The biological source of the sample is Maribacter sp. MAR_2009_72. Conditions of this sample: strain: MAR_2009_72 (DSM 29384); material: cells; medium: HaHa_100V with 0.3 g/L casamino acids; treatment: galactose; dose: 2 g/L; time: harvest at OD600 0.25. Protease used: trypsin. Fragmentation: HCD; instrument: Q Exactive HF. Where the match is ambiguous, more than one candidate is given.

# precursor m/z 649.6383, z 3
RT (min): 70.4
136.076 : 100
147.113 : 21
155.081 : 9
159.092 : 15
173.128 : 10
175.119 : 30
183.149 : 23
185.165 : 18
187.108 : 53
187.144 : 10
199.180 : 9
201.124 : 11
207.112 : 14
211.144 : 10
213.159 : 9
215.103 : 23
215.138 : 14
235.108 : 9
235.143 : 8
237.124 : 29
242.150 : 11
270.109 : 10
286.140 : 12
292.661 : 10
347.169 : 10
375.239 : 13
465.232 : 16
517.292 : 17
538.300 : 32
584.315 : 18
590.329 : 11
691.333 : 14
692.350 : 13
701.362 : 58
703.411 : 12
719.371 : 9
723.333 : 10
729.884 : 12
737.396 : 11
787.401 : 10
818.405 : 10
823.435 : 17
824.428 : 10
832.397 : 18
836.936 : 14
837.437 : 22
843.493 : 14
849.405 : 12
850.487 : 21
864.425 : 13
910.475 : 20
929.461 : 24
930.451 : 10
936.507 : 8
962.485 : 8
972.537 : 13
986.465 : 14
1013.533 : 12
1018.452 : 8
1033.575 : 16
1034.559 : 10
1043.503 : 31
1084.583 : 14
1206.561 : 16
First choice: DVGPDGTVYGGPMYYLSR
How sure: very strong, 99%
Modified residues: none | Elemental formula: C87H127N21O28S | Precursor mass error: +2.6 ppm | Intensity explained: 45% | Measured neutral mass: 1945.893 Da
Marked peaks:
- 136.076: immonium Y
- 701.362: y5
- 187.108: a2
- 538.300: y4
- 1043.503: y9
- 175.119: y1
- 929.461: y7
- 215.103: b2
- 832.397: y6
- 1206.561: y10
- 465.232: y7++
- 986.465: y8
- 375.239: y3
- 201.124: int TV
- 723.333: b8-H2O
- 173.128: int TV-CO
- 270.109: int GPD
- 155.081: int GP
- 1018.452: b11